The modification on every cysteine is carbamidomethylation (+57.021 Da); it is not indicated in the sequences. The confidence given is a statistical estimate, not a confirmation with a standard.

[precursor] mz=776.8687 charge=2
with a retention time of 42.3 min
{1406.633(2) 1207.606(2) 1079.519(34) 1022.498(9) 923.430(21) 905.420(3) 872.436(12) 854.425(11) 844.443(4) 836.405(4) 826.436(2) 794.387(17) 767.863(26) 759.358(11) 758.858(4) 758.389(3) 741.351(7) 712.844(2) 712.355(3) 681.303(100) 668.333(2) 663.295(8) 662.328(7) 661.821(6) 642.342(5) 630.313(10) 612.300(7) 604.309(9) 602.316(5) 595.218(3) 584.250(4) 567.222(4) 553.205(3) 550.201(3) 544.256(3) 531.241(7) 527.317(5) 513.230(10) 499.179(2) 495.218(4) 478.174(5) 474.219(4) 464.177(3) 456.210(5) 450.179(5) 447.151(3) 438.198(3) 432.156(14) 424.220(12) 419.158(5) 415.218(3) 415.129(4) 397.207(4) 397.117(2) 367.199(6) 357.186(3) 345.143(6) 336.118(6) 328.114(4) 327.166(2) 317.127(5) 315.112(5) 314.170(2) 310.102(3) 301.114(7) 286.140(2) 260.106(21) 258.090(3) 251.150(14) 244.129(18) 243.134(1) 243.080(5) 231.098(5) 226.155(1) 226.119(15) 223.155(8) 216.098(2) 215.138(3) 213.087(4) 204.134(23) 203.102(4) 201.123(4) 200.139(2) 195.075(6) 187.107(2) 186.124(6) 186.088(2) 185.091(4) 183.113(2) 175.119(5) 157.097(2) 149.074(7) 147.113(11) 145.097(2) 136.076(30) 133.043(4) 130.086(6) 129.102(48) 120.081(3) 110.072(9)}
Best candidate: ETDKGVEIPCGYGK (near certain)
Mods: only the fixed ones
Molecular formula: C66H105N17O24S
Theoretical neutral mass: 1551.7239 Da
Precursor error: -0.7 ppm
Matched intensity: 68%
Backbone bonds with an ion: 13 of 13
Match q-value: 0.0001
Protein: Uncharacterized protein (GL50803_009861, A8BL74)
Location: 39-52
Taxon: Giardia intestinalis
Interpreted peaks:
- 147.113: y(1)+
- 204.134: y(2)+
- 367.199: y(3)+
- 424.220: y(4)+
- 584.250: y(5)+
- 681.303: y(6)+
- 794.387: y(7)+
- 923.430: y(8)+
- 1022.498: y(9)+
- 1079.519: y(10)+
- 1207.606: y(11)+
- 604.309: y(11)++
- 661.821: y(12)++
- 712.355: y(13)++
- 231.098: b(2)+
- 474.219: b(4)+
- 531.241: b(5)+
- 630.313: b(6)+
- 759.358: b(7)+
- 872.436: b(8)+
- 1406.633: b(13)+
- 129.102: y(1)-H2O+
- 130.086: y(1)-NH3+
- 186.124: y(2)-H2O+
- 187.107: y(2)-NH3+
- 567.222: y(5)-NH3+
- 905.420: y(8)-H2O+
- 213.087: b(2)-H2O+
- 328.114: b(3)-H2O+
- 456.210: b(4)-H2O+
- 513.230: b(5)-H2O+
- 612.300: b(6)-H2O+
- 854.425: b(8)-H2O+
- 203.102: a(2)+
- 602.316: a(6)+
- 844.443: a(8)+
- 767.863: precursor-H2O++
- 157.097: GV internal
- 215.138: EI-CO internal
- 243.134: EI internal
- 244.129: DK internal
- 258.090: PC internal
- 286.140: GVE internal
- 315.112: PCG internal
- 478.174: PCGY internal
- 133.043: imm C(cam)
- 136.076: imm Y
- 662.328: y(12)++ M+1

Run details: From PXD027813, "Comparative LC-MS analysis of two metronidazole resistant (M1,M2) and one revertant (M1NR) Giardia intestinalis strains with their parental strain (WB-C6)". Sampled organism(s): Giardia lamblia ATCC 50803. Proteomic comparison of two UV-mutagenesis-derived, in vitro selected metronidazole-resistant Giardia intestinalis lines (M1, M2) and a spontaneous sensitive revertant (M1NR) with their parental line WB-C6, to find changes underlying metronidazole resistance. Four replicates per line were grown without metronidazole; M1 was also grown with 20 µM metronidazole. Sample details: material: trophozoite cells; medium: TYI-S-33; strain: WB-C6; genotype: parental, metronidazole sensitive. Digestion: trypsin. How were the spectra acquired? On Q Exactive Plus, using HCD.